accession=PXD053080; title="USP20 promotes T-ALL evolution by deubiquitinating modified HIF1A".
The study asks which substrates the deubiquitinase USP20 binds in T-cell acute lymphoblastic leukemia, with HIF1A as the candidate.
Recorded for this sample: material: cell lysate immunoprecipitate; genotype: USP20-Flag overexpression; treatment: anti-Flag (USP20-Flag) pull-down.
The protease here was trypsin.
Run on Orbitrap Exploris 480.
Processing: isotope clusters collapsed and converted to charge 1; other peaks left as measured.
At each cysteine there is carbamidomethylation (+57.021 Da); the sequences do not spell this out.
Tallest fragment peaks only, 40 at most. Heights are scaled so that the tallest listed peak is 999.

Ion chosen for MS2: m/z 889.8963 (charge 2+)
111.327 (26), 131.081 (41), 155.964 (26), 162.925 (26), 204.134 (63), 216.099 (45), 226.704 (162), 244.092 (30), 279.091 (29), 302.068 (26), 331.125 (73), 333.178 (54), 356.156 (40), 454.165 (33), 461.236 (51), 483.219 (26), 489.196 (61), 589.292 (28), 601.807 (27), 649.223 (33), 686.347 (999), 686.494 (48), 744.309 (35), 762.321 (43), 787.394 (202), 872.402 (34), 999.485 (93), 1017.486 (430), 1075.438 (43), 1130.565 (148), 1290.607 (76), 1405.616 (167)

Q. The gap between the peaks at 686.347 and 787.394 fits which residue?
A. Here the gap is 101.047, a match for threonine (T) with its residue mass of 101.048.

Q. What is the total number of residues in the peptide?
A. Peptide length = 17 residues.

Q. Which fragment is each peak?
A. 204.134 [y2], 333.178 [y3], 461.236 [y4], 589.292 [y6], 686.347 [y7], 787.394 [y8], 1017.486 [y10], 1130.565 [y11], 1290.607 [y12], 1405.616 [y13], 489.196 [b5], 649.223 [b6], 762.321 [b7], 999.485 [y10-H2O], 356.156 [b4-H2O], 744.309 [b7-H2O], 1075.438 [b10-H2O], 131.081 [a2], 216.099 [int(SQ)], 244.092 [int(QD)], 331.125 [int(SQD)], 483.219 [int(PGAQE)]

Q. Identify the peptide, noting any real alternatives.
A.
* SASQDCIETTPGAQEGK [very high, 99%]

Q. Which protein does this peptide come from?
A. Amyloid-beta A4 precursor protein-binding family A member 2 (APBA2, Q99767), residues 478 to 494.

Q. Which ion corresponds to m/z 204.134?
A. It is y2 at m/z 204.134: the last 2 residues (GK), charge 1+.